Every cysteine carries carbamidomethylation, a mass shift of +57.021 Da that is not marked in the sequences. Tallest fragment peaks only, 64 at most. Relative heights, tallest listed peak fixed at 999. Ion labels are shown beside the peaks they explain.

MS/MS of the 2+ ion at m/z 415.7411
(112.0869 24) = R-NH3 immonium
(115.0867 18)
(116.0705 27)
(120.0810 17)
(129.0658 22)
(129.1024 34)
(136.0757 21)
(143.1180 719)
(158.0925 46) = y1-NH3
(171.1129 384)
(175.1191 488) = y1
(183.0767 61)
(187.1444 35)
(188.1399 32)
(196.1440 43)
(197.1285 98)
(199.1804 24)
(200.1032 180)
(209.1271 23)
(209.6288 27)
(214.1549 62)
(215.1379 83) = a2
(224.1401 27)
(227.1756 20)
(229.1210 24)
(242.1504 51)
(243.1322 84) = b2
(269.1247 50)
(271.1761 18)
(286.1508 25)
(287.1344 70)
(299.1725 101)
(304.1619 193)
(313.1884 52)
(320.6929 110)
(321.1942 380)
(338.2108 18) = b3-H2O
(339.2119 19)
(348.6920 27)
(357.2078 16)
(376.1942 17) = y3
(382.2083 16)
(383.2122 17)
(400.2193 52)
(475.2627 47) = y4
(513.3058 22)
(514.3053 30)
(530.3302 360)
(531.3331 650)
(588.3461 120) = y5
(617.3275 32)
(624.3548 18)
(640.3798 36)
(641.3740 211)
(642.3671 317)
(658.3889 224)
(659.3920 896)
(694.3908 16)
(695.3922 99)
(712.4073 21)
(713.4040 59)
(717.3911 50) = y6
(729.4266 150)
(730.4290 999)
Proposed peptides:
- LELVNSR [90%]
Mods: none | Formula: C35H63N11O12 | Precursor error: +2.3 ppm | Intensity explained: 12% | Bonds covered: 5 of 6 | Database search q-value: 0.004 | Protein: Protein Wnt-5b (WNT5B, Q9H1J7) | Location: 263-269 | Observed mass: 829.468 Da

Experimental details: The sample was obtained from Homo sapiens. The study asks how the expression level of the dominant keratin 14 R125P mutation, which causes epidermolysis bullosa simplex, reshapes the adhesome and matrisome. Integrin adhesion complexes were isolated from isogenic human keratinocyte lines expressing defined ratios of wild-type and mutant K14 and quantified by label-free spectral-count proteomics. Recorded for this sample: material: integrin adhesion complexes from keratinocytes; time: 72 h culture; extract: DTBP-crosslinked integrin adhesion complex isolation, in-gel trypsin digestion. Proteolytic enzyme: trypsin. MS used: Q Exactive HF.